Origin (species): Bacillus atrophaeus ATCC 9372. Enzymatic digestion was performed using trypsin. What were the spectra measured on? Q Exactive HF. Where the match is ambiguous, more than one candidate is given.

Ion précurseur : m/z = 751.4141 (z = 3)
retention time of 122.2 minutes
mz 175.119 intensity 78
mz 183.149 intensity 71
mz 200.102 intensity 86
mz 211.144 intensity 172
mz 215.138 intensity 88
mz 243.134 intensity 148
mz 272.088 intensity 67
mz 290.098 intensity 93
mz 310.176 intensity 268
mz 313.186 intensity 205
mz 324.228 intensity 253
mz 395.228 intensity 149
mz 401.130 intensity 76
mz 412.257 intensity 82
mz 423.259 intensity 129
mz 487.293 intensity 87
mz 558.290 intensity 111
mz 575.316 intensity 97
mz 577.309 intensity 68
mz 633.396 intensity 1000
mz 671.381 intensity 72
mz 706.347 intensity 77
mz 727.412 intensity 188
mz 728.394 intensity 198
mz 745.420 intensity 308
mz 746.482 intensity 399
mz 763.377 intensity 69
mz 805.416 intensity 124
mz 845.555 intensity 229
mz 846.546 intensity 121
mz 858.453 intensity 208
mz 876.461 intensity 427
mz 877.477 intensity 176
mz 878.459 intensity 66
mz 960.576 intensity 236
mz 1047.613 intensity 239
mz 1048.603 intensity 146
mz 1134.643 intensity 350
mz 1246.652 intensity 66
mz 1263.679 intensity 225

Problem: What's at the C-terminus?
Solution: Lysine, symbol K.

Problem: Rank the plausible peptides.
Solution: QAIVYLGMIESSDVLPLLYK (confidence 99%)

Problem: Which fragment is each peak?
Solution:
| m/z | ion |
|---|---|
| 310.176 | y2 |
| 423.259 | y3 |
| 633.396 | y5 |
| 746.482 | y6 |
| 845.555 | y7 |
| 960.576 | y8 |
| 1047.613 | y9 |
| 1134.643 | y10 |
| 1263.679 | y11 |
| 200.102 | b2 |
| 313.186 | b3 |
| 412.257 | b4 |
| 575.316 | b5 |
| 745.420 | b7 |
| 876.461 | b8 |
| 1246.652 | y11-NH3 |
| 395.228 | b4-NH3 |
| 558.290 | b5-NH3 |
| 671.381 | b6-NH3 |
| 727.412 | b7-H2O |
| 728.394 | b7-NH3 |
| 858.453 | b8-H2O |
| 183.149 | LP-CO internal |
| 211.144 | LP internal |
| 215.138 | IE-CO internal |
| 243.134 | IE internal |
| 272.088 | SSD-H2O internal |
| 290.098 | SSD internal |
| 324.228 | LPL internal |
| 487.293 | PLLY internal |